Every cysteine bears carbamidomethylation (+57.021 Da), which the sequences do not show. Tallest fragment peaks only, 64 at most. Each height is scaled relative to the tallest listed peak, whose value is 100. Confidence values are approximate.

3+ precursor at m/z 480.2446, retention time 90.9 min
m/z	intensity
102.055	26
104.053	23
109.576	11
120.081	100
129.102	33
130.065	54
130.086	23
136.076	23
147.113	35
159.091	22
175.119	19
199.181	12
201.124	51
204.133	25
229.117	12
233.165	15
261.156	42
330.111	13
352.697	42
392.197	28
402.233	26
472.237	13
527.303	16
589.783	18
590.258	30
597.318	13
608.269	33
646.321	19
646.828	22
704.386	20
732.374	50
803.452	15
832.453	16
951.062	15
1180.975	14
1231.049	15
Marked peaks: y1 +K 147.113, y2 +G 204.133, y4 +MG 392.197, y6 +ES 608.269, y11 2+ 646.321, b2 +FL 261.156, b5 +REW 732.374, b9 2+ 589.783, y1-H2O 129.102, y1-NH3 130.086, y6-H2O 590.258, b7-NH3 2+ 472.237, a2 233.165, a5 704.386, internal-VE-CO 201.124, internal-VE 229.117, E immonium 102.055, M immonium 104.053, F immonium 120.081, W immonium 159.091, y11 2+ M+1 646.828
Top candidate: FLREWVESMGGK
Chance of being right: 99%
Mods: none | Molecular formula: C65H99N17O18S | Calculated monoisotopic mass: 1437.7075 Da | Precursor error: +3.1 ppm | Matched intensity: 68% | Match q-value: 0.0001 | Taxon: Mus musculus | Precursor neutral mass: 1437.712 Da

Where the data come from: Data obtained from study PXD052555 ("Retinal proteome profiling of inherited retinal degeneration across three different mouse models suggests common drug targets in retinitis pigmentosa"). Sample: Mus musculus. The sample: material: retina; genotype: Pde6b rd10 homozygous; health: retinitis pigmentosa model; time: postnatal day 38; setting: dark rearing to postnatal day 28, then cyclic light rearing for 9 days; sex: female. Digest: trypsin. Precursors were fragmented using HCD; instrument: Q Exactive.